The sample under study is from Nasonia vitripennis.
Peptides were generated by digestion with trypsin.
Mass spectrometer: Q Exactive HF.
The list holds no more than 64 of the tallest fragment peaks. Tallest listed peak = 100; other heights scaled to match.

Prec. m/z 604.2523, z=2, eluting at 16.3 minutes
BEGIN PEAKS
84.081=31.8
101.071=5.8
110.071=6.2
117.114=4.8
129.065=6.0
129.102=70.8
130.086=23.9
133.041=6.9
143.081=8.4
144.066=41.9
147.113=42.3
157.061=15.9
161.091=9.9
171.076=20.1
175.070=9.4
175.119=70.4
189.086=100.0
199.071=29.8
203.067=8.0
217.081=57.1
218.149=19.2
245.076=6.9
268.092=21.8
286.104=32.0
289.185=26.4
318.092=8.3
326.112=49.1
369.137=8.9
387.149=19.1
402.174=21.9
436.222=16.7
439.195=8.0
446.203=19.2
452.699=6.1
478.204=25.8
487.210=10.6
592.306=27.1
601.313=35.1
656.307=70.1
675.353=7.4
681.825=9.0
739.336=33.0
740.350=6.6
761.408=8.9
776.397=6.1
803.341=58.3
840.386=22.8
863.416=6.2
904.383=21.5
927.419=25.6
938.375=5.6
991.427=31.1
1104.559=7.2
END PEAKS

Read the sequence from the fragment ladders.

The precursor at m/z 604.2523, charge 2+, has a neutral mass of 1206.490 Da.

y ions read from the C-terminal end; the starting point is water plus a proton (19.018):
y1 147.113: +128.095 = K
y2 218.149: +71.036 = A
y3 289.185: +71.036 = A
y4 436.222: +147.037 = M(+15.99)
y6 656.307: +220.085 = maybe G + Y; order not shown
y7 803.341: +147.034 = M(+15.99)
y8 904.383: +101.042 = T
y9 991.427: +87.044 = S
From the end of the y ladder to the whole peptide (MH+): 216.07 = maybe D + T, or E + S; order not shown

Putting the steps together: [gap 216.07]STM[Oxidation][gap 220.085]M[Oxidation]AAK. This is not a full sequence.

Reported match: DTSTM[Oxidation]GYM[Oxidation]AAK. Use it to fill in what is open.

The gap of 216.07 is DT, calculated 216.075.
The gap of 220.085 is GY, calculated 220.085.
The peptide's calculated mass is 1206.490 Da.

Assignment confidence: 99%
Annotation:
147.113 y1
218.149 y2
289.185 y3
436.222 y4
656.307 y6
803.341 y7
402.174 y7++
904.383 y8
452.699 y8++
991.427 y9
217.081 b2
129.102 y1-H2O
130.086 y1-NH3
592.306 y6-CH4SO
840.386 y8-CH4SO
927.419 y9-CH4SO
487.210 y9-H2O++
199.071 b2-H2O
286.104 b3-H2O
387.149 b4-H2O
189.086 a2
143.081 int(AA)
84.081 K-NH3 immonium